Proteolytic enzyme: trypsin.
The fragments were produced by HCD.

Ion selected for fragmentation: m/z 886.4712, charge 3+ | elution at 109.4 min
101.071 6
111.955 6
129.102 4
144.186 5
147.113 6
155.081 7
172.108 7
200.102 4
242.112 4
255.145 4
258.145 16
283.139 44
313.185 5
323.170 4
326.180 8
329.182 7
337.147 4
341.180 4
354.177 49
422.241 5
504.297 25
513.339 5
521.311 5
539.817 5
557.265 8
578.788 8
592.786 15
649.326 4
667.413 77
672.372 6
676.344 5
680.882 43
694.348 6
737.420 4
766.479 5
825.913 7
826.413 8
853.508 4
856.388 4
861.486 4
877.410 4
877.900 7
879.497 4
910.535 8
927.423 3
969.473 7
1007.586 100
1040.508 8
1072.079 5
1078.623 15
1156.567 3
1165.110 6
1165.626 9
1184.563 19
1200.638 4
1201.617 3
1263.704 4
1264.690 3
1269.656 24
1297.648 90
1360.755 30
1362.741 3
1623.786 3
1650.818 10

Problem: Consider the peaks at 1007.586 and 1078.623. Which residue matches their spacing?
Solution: Peak-to-peak difference 71.037; matches alanine (A), residue mass 71.037.

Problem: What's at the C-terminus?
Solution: K, that is, lysine.

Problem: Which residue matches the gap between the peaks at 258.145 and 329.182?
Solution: The separation is 71.037, consistent with alanine (A) at residue mass 71.037.

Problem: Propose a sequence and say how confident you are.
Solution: {"SGIAGEEQQRGAIPGQAPGSVPGPGLVK": "99%"}

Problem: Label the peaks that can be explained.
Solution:
m/z 147.113: y1
m/z 513.339: y5
m/z 667.413: y7
m/z 766.479: y8
m/z 853.508: y9
m/z 910.535: y10
m/z 1007.586: y11
m/z 504.297: y11^2
m/z 1078.623: y12
m/z 539.817: y12^2
m/z 1263.704: y14
m/z 1360.755: y15
m/z 680.882: y15^2
m/z 737.420: y16^2
m/z 879.497: y19^2
m/z 1072.079: y22^2
m/z 1165.110: y24^2
m/z 1200.638: y25^2
m/z 258.145: b3
m/z 329.182: b4
m/z 557.265: b11^2
m/z 1184.563: b12
m/z 592.786: b12^2
m/z 1297.648: b13
m/z 649.326: b13^2
m/z 1650.818: b17
m/z 825.913: b17^2
m/z 129.102: y1-H2O
m/z 672.372: y15-NH3^2
m/z 1156.567: a12
m/z 1269.656: a13
m/z 155.081: PG internal
m/z 172.108: QA-CO internal
m/z 200.102: QA internal
m/z 242.112: PGS internal
m/z 283.139: PGQ internal
m/z 341.180: PGSV internal
m/z 354.177: PGQA internal
m/z 422.241: PGPGL internal
m/z 521.311: PGPGLV internal
m/z 101.071: immonium Q
m/z 826.413: b17^2 iso1